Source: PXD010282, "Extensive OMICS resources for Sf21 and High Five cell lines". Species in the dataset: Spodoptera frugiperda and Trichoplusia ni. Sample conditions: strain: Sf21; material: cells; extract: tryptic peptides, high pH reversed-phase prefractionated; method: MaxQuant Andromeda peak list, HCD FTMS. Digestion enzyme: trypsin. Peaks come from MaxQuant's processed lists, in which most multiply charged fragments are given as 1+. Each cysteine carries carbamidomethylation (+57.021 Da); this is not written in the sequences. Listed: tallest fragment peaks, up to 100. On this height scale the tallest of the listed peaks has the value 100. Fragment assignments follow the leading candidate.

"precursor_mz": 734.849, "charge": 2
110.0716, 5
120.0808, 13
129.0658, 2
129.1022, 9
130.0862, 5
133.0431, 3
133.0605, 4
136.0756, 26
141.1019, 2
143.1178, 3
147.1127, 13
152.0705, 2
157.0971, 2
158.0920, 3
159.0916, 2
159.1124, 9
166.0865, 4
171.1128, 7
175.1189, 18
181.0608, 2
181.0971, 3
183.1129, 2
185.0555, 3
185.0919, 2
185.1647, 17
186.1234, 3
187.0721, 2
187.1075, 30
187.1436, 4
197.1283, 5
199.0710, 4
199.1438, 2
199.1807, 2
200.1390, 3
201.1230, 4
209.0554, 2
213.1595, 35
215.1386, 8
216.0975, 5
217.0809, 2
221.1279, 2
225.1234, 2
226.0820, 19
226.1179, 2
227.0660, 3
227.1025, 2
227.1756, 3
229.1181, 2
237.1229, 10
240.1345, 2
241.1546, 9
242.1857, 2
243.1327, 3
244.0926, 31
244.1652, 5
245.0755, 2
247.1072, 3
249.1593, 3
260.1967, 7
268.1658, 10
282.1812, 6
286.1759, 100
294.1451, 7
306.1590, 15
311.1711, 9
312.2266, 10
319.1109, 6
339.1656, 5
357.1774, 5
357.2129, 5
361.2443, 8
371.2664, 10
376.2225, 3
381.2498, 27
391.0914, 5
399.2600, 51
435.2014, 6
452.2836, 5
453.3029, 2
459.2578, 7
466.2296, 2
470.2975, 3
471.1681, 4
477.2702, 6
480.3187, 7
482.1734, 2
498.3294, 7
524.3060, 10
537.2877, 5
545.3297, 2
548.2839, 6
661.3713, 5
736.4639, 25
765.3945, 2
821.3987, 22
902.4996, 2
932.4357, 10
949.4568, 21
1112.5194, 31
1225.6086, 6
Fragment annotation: 133.0431 C(cam) immonium | 136.0756 Y immonium | 158.0920 y1-NH3 | 175.1189 y1 | 216.0975 a2 | 226.0820 b2-H2O | 227.0660 b2-NH3 | 244.0926 b2 | 306.1590 y2 | 339.1656 b3-H2O | 357.1774 b3 | 435.2014 y3 | 466.2296 y7-H2O++ | 548.2839 y4 | 661.3713 y5 | 821.3987 y6 | 932.4357 y7-NH3 | 949.4568 y7 | 1112.5194 y8 | 1225.6086 y9
Possible peptides:
#1 ENIYQCLLEMR	confident, 99%
Elemental formula: C62H101N17O20S2 | Explained intensity: 28% | Bonds covered: 9 of 10 | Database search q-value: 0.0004 | Observed mass: 1467.683 Da